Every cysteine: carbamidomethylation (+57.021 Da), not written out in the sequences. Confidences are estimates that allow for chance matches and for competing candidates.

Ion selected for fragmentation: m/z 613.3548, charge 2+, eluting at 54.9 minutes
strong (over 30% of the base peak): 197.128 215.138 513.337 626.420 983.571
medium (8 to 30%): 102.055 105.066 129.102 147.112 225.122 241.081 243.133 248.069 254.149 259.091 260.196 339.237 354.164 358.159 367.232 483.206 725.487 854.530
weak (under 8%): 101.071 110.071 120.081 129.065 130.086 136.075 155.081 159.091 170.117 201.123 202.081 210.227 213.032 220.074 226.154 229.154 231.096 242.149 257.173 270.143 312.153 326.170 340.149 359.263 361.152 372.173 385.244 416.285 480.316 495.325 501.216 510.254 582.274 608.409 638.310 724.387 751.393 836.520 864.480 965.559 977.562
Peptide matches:
1. EIEEVLPGVLK (0.99)
Modified residues: none | Formula: C56H96N12O18 | Monoisotopic mass: 1224.6966 Da | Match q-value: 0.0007 | Protein: MICOS complex subunit MIC60 (LOC116307369, A0A6P8J1K4) | Location: 456-466 | Measured neutral mass: 1224.695 Da | Residues whose order the peaks leave open: E1-I2
Matched peaks: a1 = 102.055, y1-H2O = 129.102, y1-NH3 = 130.086, y1 = 147.112, int(PG) = 155.081, a2 = 215.138, b2-H2O = 225.122, int(EE-CO) = 231.096, int(EE-H2O) = 241.081, b2 = 243.133, int(PGV) = 254.149, y5^2 = 257.173, int(EE) = 259.091, y2 = 260.196, int(EEV-H2O) = 340.149, b3-H2O = 354.164, int(EEV) = 358.159, y3 = 359.263, int(VLPG) = 367.232, b3 = 372.173, y4 = 416.285, b4-H2O = 483.206, b4 = 501.216, y5 = 513.337, b5-H2O = 582.274, y6 = 626.420, y7 = 725.487, y8-H2O = 836.520, y8 = 854.530, y9-H2O = 965.559, y9 = 983.571
Further peaks fit a co-eluting peptide: SCLLLQFTDK [z=2] - b2 = 248.069, b3 = 361.152, y4 = 510.254, y5 = 638.310, y6 = 751.393, y7 = 864.480, y8 = 977.562

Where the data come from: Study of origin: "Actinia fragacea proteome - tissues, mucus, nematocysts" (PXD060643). The sample comes from Actinia fragacea. Proteolysis: trypsin. The fragmentation method was HCD, and the measurements were made on Q Exactive HF.